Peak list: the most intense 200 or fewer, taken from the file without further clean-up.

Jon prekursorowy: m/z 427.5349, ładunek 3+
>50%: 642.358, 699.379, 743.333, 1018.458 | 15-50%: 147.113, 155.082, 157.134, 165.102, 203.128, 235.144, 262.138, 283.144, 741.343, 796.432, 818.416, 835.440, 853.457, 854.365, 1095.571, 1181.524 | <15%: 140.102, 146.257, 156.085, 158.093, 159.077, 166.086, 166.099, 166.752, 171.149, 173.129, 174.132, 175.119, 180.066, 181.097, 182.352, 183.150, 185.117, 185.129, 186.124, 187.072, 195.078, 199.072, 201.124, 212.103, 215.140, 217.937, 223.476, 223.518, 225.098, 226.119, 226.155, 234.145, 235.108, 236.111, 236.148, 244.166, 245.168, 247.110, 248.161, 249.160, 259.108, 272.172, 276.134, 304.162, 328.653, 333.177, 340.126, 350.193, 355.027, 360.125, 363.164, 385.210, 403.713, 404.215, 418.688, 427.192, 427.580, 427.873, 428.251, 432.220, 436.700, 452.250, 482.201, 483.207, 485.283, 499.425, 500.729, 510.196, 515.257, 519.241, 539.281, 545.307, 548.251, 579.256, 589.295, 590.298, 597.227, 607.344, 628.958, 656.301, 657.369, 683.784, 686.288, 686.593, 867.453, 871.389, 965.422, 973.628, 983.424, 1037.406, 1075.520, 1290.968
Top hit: VYFQSHDAADK [99%]
Modified residues: none
Chemical formula: C57H81N15O19
Calculated monoisotopic mass: 1279.5833 Da
Precursor mass error: -0.3 ppm
Matched intensity: 30%
Backbone bonds with an ion: 10 of 10
Protein match: Heterogeneous nuclear ribonucleoprotein A0 (Hnrnpa0, Q9CX86)
Organism: Mus musculus
Measured neutral mass: 1279.583 Da
Interpreted peaks:
147.113,y1
235.144,a2
236.148,a2+i
262.138,y2
328.653,y6^2
333.177,y3
340.126,internal SHD
363.164,y7-18^2
404.215,y4
500.729,y9-18^2
519.241,y5
656.301,y6
743.333,y7
854.365,y8-17
871.389,y8
1018.458,y9
1181.524,y10

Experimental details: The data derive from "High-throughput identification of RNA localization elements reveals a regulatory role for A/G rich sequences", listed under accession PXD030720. Organism of origin: Mus musculus. Sample conditions: material: RNA pull-down eluate from differentiated neuronal cell lysate; extract: desthiobiotinylated RNA affinity purification. The proteins had been digested by trypsin. Measurements were performed with Q Exactive HF as the instrument. Peaks come from MaxQuant's processed lists, in which most multiply charged fragments are given as 1+.